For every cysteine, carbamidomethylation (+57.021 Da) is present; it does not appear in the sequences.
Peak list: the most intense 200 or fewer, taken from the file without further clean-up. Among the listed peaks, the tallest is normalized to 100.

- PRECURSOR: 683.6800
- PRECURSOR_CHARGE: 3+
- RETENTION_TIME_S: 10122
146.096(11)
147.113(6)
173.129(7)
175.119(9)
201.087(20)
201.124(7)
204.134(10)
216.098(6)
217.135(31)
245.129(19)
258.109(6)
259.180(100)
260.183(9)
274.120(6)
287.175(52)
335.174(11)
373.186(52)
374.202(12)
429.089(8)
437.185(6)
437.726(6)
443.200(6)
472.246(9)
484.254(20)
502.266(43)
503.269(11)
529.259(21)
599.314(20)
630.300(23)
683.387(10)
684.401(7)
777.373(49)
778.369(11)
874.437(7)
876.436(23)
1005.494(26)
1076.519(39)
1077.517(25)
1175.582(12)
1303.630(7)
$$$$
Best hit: (+26)-FLSQPFQVAEVFTGHMGK, highly likely
Modifications: an acetaldehyde adduct on the N-terminus
Calculated mass: 2048.0190 Da
Mass error: -0.4 ppm
Matched intensity: 90%
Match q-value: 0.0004
Precursor neutral mass: 2048.018 Da
Fragment matches: 259.180 a2, 287.175 b2, 373.186 internal QPF, 777.373 y7, 502.266 b4, 1076.519 y10, 217.135 internal PF-CO, 1005.494 y9, 1077.517 y10 isotope, 876.436 y8, 630.300 y6, 529.259 y5, 201.087 internal AE, 484.254 b4-H2O, 599.314 b5, 245.129 internal PF, 374.202 b3, 1175.582 y11, 503.269 b4 isotope, 146.096 a1, 335.174 y3, 204.134 y2, 260.183 a2 isotope, 173.129 internal LS-CO, 1303.630 y12, 201.124 internal LS, 874.437 b7, 216.098 internal SQ, 443.200 internal FTGH, 147.113 y1

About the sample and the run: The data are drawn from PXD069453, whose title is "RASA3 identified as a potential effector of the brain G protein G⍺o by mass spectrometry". Taxonomy: Mus musculus. Conditions of this sample: material: whole brain lysate immunoprecipitate; treatment: anti-Gαo IP, GDP; dose: 100 µM nucleotide; extract: gel plug in-gel tryptic digest. Enzyme used for proteolysis: trypsin. Recorded on Q Exactive Plus.